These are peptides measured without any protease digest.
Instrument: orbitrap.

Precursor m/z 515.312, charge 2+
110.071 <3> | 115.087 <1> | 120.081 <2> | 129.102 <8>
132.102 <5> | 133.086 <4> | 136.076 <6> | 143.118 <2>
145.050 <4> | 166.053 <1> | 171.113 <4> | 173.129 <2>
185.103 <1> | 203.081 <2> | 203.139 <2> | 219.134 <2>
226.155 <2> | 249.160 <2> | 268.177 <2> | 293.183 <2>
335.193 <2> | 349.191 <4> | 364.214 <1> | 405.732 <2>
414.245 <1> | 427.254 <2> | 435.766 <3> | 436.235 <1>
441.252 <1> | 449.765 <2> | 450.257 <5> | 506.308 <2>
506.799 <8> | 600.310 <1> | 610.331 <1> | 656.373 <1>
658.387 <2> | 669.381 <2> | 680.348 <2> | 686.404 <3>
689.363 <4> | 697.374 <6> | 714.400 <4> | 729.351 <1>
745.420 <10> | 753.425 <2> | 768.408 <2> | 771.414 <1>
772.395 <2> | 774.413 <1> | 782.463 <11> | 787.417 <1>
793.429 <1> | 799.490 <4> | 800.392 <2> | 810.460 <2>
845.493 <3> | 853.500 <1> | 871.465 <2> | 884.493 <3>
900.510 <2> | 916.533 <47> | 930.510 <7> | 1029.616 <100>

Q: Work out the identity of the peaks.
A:
132.102,y1 +L
203.139,y2 +A
658.387,y6
745.420,y7 +S
293.183,b5^2
714.400,b6 +E
414.245,b7^2 +I
449.765,b8^2 +A
427.254,y4-H2O
884.493,y8-NH3
268.177,b2-NH3
697.374,b6-NH3
349.191,b6-NH3^2
810.460,b7-NH3
405.732,b7-NH3^2
441.252,b8-NH3^2
686.404,a6
506.308,parent-H2O^2
506.799,parent-NH3^2
1029.616,parent

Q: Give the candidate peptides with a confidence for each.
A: KRSGREIAL (99%)

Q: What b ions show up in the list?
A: b5, b6, b7 and b8.